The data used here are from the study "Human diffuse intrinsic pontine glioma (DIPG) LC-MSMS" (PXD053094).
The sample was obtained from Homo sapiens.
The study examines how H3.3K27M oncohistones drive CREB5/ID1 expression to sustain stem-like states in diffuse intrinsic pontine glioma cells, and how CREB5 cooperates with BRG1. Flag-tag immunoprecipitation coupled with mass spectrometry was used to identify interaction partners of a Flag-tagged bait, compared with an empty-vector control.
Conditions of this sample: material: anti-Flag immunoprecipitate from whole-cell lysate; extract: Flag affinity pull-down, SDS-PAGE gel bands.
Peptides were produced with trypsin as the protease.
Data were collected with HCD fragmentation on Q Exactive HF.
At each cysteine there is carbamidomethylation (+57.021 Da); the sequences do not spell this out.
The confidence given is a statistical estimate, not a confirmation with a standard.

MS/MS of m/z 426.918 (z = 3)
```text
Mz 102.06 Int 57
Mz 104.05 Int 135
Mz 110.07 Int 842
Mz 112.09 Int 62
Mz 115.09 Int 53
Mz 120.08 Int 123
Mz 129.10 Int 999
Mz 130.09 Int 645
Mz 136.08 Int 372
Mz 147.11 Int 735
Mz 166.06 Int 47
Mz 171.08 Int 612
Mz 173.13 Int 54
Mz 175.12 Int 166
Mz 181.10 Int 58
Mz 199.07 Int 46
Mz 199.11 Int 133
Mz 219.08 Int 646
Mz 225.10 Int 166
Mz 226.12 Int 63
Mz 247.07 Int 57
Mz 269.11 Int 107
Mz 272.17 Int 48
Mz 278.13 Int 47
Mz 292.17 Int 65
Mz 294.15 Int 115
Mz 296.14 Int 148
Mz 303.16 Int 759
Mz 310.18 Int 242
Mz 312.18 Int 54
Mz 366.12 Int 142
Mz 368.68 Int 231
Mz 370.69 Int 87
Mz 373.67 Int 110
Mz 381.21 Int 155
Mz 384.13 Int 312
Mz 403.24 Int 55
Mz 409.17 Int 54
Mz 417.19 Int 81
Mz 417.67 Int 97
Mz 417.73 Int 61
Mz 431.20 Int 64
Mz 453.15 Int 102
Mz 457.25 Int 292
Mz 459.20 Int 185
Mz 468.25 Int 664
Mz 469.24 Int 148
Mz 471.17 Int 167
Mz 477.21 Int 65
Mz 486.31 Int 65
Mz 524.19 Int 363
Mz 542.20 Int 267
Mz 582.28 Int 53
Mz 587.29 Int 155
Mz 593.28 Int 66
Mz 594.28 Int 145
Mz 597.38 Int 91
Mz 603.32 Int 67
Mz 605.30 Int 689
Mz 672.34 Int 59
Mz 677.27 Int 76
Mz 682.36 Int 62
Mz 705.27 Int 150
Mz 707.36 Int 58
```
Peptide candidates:
1. RAIQKPQPAGGR, 85%
PTMs: none | Intensity explained: 6% | Bonds covered: 3 of 11 | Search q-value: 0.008 | Order taken from the database: R1-K5, P6-Q7, P8-G11
Marked peaks:
immonium R-NH3	112.09
y1	175.12
b7-NH3++	403.24
y5	457.25
b5	597.38
y7	682.36